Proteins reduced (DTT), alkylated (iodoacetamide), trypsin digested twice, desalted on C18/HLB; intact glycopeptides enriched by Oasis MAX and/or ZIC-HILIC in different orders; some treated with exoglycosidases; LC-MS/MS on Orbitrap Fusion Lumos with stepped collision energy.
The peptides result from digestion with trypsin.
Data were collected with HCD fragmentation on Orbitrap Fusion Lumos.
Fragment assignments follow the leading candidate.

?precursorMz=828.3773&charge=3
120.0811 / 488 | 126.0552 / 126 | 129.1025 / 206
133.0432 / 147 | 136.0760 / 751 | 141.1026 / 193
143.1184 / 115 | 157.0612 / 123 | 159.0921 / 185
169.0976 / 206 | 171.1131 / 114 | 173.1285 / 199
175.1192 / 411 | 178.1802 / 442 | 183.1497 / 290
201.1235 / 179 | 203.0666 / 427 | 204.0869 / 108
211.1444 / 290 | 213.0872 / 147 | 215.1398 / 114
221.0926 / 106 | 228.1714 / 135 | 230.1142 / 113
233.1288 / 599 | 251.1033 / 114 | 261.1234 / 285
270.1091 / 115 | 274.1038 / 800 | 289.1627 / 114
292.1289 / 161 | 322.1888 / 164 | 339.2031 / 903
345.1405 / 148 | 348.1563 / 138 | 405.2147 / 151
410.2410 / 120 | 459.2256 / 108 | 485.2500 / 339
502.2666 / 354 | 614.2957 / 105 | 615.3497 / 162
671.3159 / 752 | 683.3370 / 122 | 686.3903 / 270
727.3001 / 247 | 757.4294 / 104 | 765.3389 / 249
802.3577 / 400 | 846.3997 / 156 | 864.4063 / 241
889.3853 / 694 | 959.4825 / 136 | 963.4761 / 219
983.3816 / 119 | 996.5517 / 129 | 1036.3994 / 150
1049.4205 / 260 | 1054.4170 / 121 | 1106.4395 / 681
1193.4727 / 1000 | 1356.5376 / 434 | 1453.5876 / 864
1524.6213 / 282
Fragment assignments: 175.1192 is y1+, 322.1888 is y2+, 485.2500 is y3+, 614.2957 is y4+, 671.3159 is y5+, 802.3577 is y6+, 889.3853 is y7+, 1049.4205 is y8+, 1106.4395 is y9+, 1193.4727 is y10+, 1356.5376 is y11+, 1453.5876 is y12+, 727.3001 is y12++, 1524.6213 is y13+, 203.0666 is b2+, 274.1038 is b3+, 345.1405 is b4+, 683.3370 is b7+, 846.3997 is b8+, 959.4825 is b9+, 141.1026 is internal AP-CO, 169.0976 is internal AP, 183.1497 is internal PL-CO, 211.1444 is internal PL, 233.1288 is internal PY-CO, 251.1033 is internal YS, 261.1234 is internal PY, 292.1289 is internal QY, 339.2031 is internal PLQ, 348.1563 is internal PYS, 405.2147 is internal LQY, 410.2410 is internal APLQ, 502.2666 is internal PLQY, 615.3497 is internal PLQYL, 686.3903 is internal PLQYLA, 120.0811 is immonium F, 133.0432 is immonium C(cam), 136.0760 is immonium Y
Hits:
1) SDAAPLQYLAPYSGC(+57.02)SMGEYFR [99%]
Modifications: carbamidomethylation on C15
Calculated monoisotopic mass: 2482.0933 Da
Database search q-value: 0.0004
Neutral mass: 2482.110 Da